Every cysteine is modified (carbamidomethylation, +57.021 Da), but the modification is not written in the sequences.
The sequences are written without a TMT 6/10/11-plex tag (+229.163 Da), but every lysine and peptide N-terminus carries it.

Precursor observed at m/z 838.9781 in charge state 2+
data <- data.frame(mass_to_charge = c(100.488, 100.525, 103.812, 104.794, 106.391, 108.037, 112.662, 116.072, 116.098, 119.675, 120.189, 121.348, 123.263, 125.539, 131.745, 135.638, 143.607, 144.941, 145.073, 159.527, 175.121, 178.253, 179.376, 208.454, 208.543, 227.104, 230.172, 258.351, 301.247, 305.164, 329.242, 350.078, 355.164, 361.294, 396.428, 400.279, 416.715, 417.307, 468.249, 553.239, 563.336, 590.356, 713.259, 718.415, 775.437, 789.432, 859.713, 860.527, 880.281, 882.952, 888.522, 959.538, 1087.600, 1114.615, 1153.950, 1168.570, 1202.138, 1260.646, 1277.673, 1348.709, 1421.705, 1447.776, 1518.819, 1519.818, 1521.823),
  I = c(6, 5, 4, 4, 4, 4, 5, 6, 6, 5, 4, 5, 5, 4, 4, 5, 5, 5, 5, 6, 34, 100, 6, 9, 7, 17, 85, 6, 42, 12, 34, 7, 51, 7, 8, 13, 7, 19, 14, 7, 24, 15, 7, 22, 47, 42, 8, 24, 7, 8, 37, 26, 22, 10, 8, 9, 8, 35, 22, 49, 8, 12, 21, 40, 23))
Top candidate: VAW(kyn)QGIPEQLFR 90%
Backbone bonds with an ion: 8 of 11
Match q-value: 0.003
Taxon: Desulfitobacterium hafniense
Precursor neutral mass: 1675.942 Da
Fragment ions: 175.121 y1, 227.104 internal PE, 230.172 cleaved tag, 301.247 a1, 305.164 y2-NH3, 329.242 b1, 355.164 internal PEQ, 400.279 b2, 468.249 internal IPEQ, 563.336 y4, 590.356 b3, 718.415 b4, 775.437 b5, 789.432 y6, 860.527 a6, 888.522 b6, 959.538 y8, 1087.600 y9, 1114.615 b8, 1260.646 y10-NH3, 1277.673 y10, 1348.709 y11

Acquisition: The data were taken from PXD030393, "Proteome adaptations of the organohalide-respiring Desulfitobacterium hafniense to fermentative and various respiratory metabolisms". Sampled organism(s): Desulfitobacterium hafniense DCB-2. Conditions of this sample: strain: DCB-2; material: cells; extract: OFF-Gel peptide fraction; fraction: 06. The protease used was trypsin. Fragment spectra were generated by HCD and measured on Orbitrap Fusion Lumos.